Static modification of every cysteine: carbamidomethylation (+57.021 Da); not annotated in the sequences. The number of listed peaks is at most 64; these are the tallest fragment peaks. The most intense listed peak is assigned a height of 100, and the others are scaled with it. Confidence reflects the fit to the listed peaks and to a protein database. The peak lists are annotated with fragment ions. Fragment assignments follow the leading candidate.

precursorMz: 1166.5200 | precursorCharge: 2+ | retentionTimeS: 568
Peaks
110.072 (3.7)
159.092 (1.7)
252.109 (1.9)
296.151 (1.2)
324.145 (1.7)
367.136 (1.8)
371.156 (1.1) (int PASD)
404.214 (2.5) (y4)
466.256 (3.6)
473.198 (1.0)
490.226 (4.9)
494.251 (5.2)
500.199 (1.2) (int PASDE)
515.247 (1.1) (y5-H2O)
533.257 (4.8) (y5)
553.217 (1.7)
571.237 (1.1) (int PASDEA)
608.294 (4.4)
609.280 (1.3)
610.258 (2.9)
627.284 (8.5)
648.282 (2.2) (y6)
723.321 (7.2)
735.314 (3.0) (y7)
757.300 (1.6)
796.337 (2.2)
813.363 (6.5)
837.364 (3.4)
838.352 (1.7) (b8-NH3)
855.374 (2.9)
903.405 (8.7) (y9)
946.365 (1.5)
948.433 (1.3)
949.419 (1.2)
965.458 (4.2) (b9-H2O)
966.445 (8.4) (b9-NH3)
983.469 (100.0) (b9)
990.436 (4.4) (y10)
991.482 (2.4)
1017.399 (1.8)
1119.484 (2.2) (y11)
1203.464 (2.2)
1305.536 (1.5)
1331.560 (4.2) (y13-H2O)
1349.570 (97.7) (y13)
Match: [Carbamyl]-LPAENGETKTEESPASDEAGEK [fairly high]
PTMs: carbamylation on the N-terminus
Chemical formula: C94H150N26O43
Calculated monoisotopic mass: 2331.0350 Da
Intensity explained: 75%
Source protein: Non-histone chromosomal protein HMG-14 (HMGN1, P05114)
Position in protein: 74-95
Species: Homo sapiens

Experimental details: The material is from Homo sapiens. Sample details: strain: HEK293; material: cells; extract: total proteome; method: SILAC labelling; fraction: 04. The spectra were recorded with HCD fragmentation.